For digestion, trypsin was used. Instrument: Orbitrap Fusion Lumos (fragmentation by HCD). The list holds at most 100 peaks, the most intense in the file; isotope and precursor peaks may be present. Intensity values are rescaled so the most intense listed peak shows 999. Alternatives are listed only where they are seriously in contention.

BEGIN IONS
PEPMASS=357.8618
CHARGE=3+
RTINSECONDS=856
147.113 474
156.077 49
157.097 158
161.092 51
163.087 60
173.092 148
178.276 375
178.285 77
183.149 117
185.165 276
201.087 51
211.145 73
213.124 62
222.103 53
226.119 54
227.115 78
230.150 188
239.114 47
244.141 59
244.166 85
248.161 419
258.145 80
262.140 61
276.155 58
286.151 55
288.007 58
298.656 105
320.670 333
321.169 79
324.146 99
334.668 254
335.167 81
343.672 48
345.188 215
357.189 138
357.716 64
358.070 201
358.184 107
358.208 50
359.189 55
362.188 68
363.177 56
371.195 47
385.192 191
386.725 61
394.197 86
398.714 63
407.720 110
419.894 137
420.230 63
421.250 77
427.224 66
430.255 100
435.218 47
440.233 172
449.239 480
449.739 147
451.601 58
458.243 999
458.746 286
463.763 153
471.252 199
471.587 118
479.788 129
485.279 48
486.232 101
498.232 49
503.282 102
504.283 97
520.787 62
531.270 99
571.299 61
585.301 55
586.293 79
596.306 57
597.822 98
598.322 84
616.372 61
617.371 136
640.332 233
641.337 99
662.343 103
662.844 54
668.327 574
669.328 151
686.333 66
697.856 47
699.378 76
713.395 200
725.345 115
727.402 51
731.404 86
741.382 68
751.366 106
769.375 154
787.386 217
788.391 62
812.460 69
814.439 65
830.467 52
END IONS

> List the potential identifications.
GVTSRWHTK
Confidence: very high

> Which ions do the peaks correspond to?
147.113 -> y1, 248.161 -> y2, 571.299 -> y4, 286.151 -> y4++, 727.402 -> y5, 814.439 -> y6, 407.720 -> y6++, 458.243 -> y7++, 157.097 -> b2, 258.145 -> b3, 398.714 -> y6-H2O++, 449.239 -> y7-H2O++, 230.150 -> a3, 345.188 -> internal TSR, 531.270 -> internal TSRW, 449.739 -> y7-H2O++ M+1, 458.746 -> y7++ M+1

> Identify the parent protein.
Large ribosomal subunit protein uL3 (RPL3, P39023, Homo sapiens), residues 230 to 238; number of other genes with the same peptide: 3.